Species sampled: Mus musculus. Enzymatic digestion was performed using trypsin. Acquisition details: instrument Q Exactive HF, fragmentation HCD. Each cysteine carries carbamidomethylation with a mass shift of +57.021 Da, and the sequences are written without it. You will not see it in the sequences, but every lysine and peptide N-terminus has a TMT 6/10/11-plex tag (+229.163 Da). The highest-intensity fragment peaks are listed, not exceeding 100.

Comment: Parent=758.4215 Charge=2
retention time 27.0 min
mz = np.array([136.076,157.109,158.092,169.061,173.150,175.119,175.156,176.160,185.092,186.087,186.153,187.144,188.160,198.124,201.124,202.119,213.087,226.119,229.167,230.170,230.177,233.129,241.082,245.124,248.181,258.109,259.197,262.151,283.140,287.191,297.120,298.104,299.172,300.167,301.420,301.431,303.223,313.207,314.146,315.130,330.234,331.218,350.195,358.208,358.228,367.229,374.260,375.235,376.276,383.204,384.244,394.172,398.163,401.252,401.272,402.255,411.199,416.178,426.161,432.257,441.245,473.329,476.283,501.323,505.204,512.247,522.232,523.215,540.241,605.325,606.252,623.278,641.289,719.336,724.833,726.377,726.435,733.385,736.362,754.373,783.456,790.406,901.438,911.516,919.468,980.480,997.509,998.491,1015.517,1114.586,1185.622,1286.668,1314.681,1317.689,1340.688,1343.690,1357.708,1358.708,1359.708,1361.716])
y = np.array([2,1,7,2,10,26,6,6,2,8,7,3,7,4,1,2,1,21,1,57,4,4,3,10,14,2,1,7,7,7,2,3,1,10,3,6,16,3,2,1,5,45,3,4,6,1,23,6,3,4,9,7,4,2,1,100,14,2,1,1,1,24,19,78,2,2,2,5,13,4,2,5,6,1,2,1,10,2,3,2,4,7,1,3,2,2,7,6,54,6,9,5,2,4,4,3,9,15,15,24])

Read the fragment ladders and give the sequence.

With m/z 758.4215 and charge 2+, the precursor has a neutral mass of 1514.828 Da.

y series, C-terminal residue first, counted from water plus a proton (19.018):
y1 175.119: +156.101 = R
y2 262.151: +87.032 = S
y3 375.235: +113.084 = L/I
y4 476.283: +101.048 = T
y5 605.325: +129.042 = E
y6 733.385: +128.060 = Q
y7 790.406: +57.021 = G
y9 1015.517: +225.111 = perhaps P + Q (order unknown)
y10 1114.586: +99.069 = V
y11 1185.622: +71.036 = A
Final y -> MH+: 330.21 = T with the terminal +229.16

b series, reading in from the N-terminus, initial value a proton (1.007):
b1 331.218: +330.211 = T with the terminal +229.16
b2 402.255: +71.037 = A
b3 501.323: +99.068 = V
b5 726.435: +225.112 = perhaps P + Q (order unknown)
b6 783.456: +57.021 = G
b7 911.516: +128.060 = Q

Result: TAV[gap 225.112]GQETLSR, incomplete where a mass is shown. Read L as L or I.

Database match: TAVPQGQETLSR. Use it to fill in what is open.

225.112 Da is PQ, whose residues add up to 225.111.
Calculated mass 1514.826 Da; observed 1514.828 Da.

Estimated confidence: almost certain
Fragment matches:
- 157.109: y1-H2O
- 158.092: y1-NH3
- 175.119: y1
- 186.087: int(QG)
- 198.124: int(PQ-CO)
- 201.124: int(LS)
- 226.119: int(PQ)
- 230.170: tag ion
- 245.124: y2-NH3
- 258.109: int(QE)
- 262.151: y2
- 283.140: int(PQG)
- 297.120: int(GQE-H2O)
- 303.223: a1
- 314.146: int(QGQ)
- 315.130: int(GQE)
- 331.218: b1
- 358.208: y3-NH3
- 374.260: a2
- 375.235: y3
- 384.244: b2-H2O
- 402.255: b2
- 411.199: int(PQGQ)
- 416.178: int(GQET)
- 473.329: a3
- 476.283: y4
- 501.323: b3
- 540.241: int(PQGQE)
- 605.325: y5
- 641.289: int(PQGQET)
- 726.435: b5
- 733.385: y6
- 783.456: b6
- 790.406: y7
- 901.438: y8-NH3
- 911.516: b7
- 997.509: y9-H2O
- 998.491: y9-NH3
- 1015.517: y9
- 1114.586: y10
- 1185.622: y11